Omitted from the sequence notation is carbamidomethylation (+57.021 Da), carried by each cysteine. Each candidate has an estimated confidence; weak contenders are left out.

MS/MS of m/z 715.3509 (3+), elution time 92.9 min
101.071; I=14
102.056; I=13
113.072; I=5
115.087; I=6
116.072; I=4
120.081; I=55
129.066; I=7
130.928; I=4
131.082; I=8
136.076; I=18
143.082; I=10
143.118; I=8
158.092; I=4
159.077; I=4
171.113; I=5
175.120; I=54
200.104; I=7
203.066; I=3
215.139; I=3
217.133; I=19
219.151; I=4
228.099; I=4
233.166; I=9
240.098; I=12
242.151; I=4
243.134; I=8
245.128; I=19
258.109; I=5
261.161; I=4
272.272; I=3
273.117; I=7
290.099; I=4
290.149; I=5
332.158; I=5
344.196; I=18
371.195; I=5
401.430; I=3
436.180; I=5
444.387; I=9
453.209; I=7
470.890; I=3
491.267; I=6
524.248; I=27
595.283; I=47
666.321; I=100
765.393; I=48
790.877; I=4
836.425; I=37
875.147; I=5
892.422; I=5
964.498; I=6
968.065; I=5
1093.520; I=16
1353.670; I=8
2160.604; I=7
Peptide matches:
  GTSDSPFVFLEQAVAAAYDR, very strong
Calculated mass: 2143.0222 Da | Mass error: +4.0 ppm | Bond coverage: 12 of 19 | From protein: Uncharacterized protein (HMPREF9195_02089, A0AA87TE81) | Residues: 43-62
Ions assigned:
101.071  Imm-Q
102.056  Imm-E
115.087  int. AA-CO
120.081  Imm-F
131.082  a2
136.076  Imm-Y
143.082  int. AA
143.118  int. AV-CO
158.092  y1-NH3
159.077  b2
171.113  int. AV
175.120  y1
200.104  int. QA
203.066  int. SD
215.139  int. LE-CO
217.133  int. PF-CO
228.099  b3-H2O
233.166  int. FL-CO
240.098  int. EQ-H2O
242.151  int. AVA
243.134  int. LE
245.128  int. PF
258.109  int. EQ
261.161  int. FL
273.117  y2-NH3
290.099  int. SDS
290.149  y2
344.196  int. PFV
371.195  int. LEQ
436.180  y3-NH3
453.209  y3
491.267  int. PFVF
524.248  y4
595.283  y5
666.321  y6
765.393  y7
836.425  y8
964.498  y9
1093.520  y10
1353.670  y12

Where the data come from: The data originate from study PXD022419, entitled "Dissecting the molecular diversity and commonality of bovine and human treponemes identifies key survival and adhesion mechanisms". The protease here was trypsin. Acquired on Q Exactive.